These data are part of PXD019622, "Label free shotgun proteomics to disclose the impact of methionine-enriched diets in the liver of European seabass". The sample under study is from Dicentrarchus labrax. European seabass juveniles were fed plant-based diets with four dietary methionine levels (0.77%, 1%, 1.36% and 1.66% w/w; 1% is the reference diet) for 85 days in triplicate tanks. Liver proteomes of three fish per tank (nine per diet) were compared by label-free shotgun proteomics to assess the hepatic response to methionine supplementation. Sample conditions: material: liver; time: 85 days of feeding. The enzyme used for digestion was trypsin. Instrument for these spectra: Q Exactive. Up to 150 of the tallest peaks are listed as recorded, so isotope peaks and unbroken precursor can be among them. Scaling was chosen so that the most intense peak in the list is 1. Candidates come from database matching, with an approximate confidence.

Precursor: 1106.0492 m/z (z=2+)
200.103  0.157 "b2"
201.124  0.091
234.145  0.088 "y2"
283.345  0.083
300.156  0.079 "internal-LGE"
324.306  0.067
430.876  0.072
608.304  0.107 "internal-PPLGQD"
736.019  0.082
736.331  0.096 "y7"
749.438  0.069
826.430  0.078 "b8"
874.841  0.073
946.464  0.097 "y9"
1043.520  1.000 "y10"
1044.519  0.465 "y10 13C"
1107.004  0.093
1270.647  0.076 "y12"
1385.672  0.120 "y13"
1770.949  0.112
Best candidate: AQIDLGEVDNLPPLGQDMASK
Reliability: good, 90%
Modified residues: none
Monoisotopic mass: 2210.0889 Da
Error: -2.3 ppm
Explained intensity: 76%
Cleavages seen: 7 of 20
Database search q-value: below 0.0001
Taxon: Dicentrarchus labrax
Measured neutral mass: 2210.084 Da
Order not fixed by the main ion series: A1-Q2, I3-V8, N10-L11, P13-L14, G15-A19, S20-K21